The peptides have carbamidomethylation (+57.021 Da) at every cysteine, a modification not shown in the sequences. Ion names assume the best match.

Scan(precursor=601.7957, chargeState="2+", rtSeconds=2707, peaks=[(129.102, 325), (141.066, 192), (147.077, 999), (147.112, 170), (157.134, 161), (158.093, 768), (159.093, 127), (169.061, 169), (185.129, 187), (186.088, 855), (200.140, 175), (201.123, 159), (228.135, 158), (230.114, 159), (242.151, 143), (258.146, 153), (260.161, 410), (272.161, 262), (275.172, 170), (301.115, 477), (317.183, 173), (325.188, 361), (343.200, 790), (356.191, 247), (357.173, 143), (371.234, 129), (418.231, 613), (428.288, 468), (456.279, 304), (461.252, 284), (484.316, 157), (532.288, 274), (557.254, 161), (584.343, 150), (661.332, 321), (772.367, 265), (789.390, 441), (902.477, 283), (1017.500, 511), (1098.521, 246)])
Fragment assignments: 147.112 is y(1); 275.172 is y(2); 461.252 is y(3); 532.288 is y(4); 661.332 is y(5); 789.390 is y(6); 902.477 is y(7); 1017.500 is y(8); 186.088 is b(2); 301.115 is b(3); 129.102 is y(1)-H2O; 258.146 is y(2)-NH3; 772.367 is y(6)-NH3; 169.061 is b(2)-NH3; 158.093 is a(2); 242.151 is internal IQ; 159.093 is imm. W
Call: NADIQEAWQK
Confidence: 0.99
Elemental formula: C52H79N15O18
Error: +3.4 ppm
Explained intensity: 46%
Backbone bonds with an ion: 8 of 9
Source protein: Hemoglobin subunit beta-2 (ba2, Q90485)
Location: 125-134
Protein's organism: Danio rerio
Measured neutral mass: 1201.577 Da
Specificity: one end was not made by the enzyme
Order not fixed by the main ion series: N1-A2

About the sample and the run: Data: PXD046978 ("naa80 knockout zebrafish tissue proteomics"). Sample organism: Danio rerio. Conditions of this sample: material: gut; genotype: wild type. Protein digestion was performed with trypsin. The fragmentation method was HCD, and the measurements were made on Orbitrap Exploris 480.